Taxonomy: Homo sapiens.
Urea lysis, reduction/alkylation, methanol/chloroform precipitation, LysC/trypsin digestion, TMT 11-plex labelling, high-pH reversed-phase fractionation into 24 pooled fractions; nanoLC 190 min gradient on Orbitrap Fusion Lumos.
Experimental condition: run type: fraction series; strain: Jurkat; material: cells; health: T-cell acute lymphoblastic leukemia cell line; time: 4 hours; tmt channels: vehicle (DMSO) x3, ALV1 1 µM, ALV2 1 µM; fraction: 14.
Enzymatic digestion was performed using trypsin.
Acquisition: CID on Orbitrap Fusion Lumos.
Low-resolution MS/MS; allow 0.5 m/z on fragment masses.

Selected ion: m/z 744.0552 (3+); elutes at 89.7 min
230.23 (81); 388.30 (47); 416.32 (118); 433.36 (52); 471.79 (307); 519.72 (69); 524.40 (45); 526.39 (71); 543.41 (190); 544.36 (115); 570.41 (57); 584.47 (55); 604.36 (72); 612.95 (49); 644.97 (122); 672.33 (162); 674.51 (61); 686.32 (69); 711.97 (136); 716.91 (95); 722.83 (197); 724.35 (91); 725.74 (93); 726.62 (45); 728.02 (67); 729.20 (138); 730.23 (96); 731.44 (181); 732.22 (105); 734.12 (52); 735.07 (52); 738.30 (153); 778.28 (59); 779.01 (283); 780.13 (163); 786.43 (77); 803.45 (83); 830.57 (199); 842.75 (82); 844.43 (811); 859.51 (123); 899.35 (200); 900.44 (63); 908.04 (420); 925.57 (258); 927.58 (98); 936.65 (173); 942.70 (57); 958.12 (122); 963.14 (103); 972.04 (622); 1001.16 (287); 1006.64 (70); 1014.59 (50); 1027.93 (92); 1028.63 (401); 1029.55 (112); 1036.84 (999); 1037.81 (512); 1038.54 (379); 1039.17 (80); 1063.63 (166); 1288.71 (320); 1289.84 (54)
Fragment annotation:
388.30 → a1
416.32 → b1
471.79 → b6^2
543.41 → y5
584.47 → b8^2
612.95 → b9^2
644.97 → y12^2
672.33 → b3
674.51 → y6
686.32 → b10^2
722.83 → y13^2
731.44 → y7
738.30 → parent-H2O^3
779.01 → b12^2
786.43 → b5
859.51 → y8
908.04 → y17^2
925.57 → b6-NH3
927.58 → b15-H2O^2
936.65 → b15^2
942.70 → b6
963.14 → b16-H2O^2
972.04 → b16^2
1006.64 → y9
1028.63 → b17^2
1063.63 → y10
1288.71 → y12
1289.84 → y12 isotope
Rank 1: [+229.1629]-WQQGGRPQGFQGMPSAIR (almost certain, 99%)
Modified residues: a TMT 6/10/11-plex tag on the N-terminus; Chemical formula: C95[13C]4H153N30[15N]O26S; Calculated mass: 2229.1428 Da; Precursor error: +0.4 ppm; Bonds covered: 13 of 17; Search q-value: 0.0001; Source protein: Polyadenylate-binding protein 4 (PABPC4, Q13310); Location: 437-454; Order not fixed by the main ion series: P7-Q8, P14-S15